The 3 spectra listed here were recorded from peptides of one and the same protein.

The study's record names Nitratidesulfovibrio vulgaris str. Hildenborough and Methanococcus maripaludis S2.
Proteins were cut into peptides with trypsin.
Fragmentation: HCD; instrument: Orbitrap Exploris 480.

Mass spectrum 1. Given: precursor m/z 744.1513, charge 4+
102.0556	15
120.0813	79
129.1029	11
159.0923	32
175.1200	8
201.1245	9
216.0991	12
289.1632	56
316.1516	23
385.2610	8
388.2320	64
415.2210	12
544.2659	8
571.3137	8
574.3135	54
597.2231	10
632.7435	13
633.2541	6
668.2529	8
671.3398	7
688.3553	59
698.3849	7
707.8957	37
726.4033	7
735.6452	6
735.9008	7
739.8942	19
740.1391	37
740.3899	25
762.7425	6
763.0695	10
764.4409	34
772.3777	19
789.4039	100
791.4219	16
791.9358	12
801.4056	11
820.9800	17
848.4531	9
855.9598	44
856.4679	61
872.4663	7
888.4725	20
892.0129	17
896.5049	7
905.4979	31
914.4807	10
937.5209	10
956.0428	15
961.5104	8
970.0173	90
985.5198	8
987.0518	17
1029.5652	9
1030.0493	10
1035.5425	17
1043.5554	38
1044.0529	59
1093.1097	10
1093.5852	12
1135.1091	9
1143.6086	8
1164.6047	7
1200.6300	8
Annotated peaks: y1 +R = 175.1200, y3 +GG = 289.1632, y4 +V = 388.2320, y5 +W = 574.3135, y6 +N = 688.3553, y7 +T = 789.4039, y8 +V = 888.4725, y9 +F = 1035.5425, b3 +SDI = 316.1516, b4 +V = 415.2210, b5 +E = 544.2659, b7 +KE = 801.4056, b8 +I = 914.4807, b9 +A = 985.5198, b15 2+ = 855.9598, b16 2+ +V = 905.4979, b17 2+ +E = 970.0173, b18 2+ +F = 1043.5554, b20 2+ +VT = 1143.6086, b20 3+ = 762.7425, b21 2+ +N = 1200.6300, y7-NH3 = 772.3777, b17-NH3 2+ = 961.5104, precursor-NH3 4+ = 739.8942, int VT = 201.1245, int TN = 216.0991, immonium E = 102.0556, immonium F = 120.0813, immonium W = 159.0923, precursor-NH3 4+ isotope = 740.1391, precursor-NH3 4+ 2nd isotope = 740.3899, b15 2+ isotope = 856.4679, b18 2+ isotope = 1044.0529
Rank 1: SDIVEKEIAALRQQEVEFVTNWVGGR, good

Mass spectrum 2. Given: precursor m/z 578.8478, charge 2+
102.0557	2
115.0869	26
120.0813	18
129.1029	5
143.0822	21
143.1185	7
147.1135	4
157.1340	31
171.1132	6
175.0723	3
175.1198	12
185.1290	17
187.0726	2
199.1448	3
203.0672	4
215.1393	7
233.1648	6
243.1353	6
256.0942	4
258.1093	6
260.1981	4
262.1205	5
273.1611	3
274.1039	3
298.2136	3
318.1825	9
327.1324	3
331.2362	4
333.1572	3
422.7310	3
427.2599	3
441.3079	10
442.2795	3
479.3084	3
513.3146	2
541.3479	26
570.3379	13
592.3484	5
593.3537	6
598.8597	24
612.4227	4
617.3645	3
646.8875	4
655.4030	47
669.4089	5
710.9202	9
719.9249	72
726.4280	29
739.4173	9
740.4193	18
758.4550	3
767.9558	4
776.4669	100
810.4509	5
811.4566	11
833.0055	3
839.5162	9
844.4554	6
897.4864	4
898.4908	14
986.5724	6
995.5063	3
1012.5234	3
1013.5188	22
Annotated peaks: y1 +R = 175.1198, y4 +GLP = 442.2795, y5 +A = 513.3146, y6 +G = 570.3379, y7 +V = 669.4089, y8 +G = 726.4280, y9 +I = 839.5162, b2 +AV = 171.1132, b3 +F = 318.1825, a2 = 143.1185, immonium F = 120.0813
Rank 1: AVFIGVGAGLPR, firm
Looks chimeric with: AADSAFNFALK, charge 2, m/z 577.80; its peaks: b2 = 143.0822, y1 = 147.1135, b3 = 258.1093, y2 = 260.1981, y3 = 331.2362, y5 = 592.3484, y6 = 739.4173, y7 = 810.4509, y8 = 897.4864

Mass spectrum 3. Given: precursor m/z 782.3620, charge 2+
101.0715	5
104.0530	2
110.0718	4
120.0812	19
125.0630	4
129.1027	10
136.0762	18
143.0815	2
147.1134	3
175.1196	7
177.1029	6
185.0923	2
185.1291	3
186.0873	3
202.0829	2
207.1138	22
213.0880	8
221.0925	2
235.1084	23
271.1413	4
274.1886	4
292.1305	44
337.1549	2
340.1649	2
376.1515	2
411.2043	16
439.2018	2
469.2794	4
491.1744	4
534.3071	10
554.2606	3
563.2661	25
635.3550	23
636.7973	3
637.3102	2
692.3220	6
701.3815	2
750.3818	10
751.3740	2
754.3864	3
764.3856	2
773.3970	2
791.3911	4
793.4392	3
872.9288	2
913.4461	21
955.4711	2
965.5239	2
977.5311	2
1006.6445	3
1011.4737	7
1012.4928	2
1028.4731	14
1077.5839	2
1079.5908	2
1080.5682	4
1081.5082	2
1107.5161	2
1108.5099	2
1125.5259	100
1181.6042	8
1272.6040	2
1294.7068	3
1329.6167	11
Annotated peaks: y1 +R = 175.1196, y4 +PVY = 534.3071, y5 +T = 635.3550, y6 +D = 750.3818, y7 +Y = 913.4461, y8 +D = 1028.4731, y9 +P = 1125.5259, y9 2+ = 563.2661, y10 +F = 1272.6040, y10 2+ = 636.7973, y11 +G = 1329.6167, b2 +AY = 235.1084, b3 +G = 292.1305, b4 +F = 439.2018, y9-H2O = 1107.5161, y9-NH3 = 1108.5099, y9-H2O 2+ = 554.2606, a2 = 207.1138, a4 = 411.2043, int PD-CO = 185.0923, int PD = 213.0880, int YG = 221.0925, int PDY = 376.1515, immonium F = 120.0812, immonium Y = 136.0762
Rank 1: AYGFPDYDTPVYR, firm

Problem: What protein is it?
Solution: Glutamate synthase, small subunit (gltA, Q728X6, Nitratidesulfovibrio vulgaris).

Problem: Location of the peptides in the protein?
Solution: SDIVEKEIAALRQQEVEFVTNWVGGR (202-227), AVFIGVGAGLPR (241-252), AYGFPDYDTPVYR (279-291).

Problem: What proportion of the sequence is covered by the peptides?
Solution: A total of 51 of 476 residues (11%).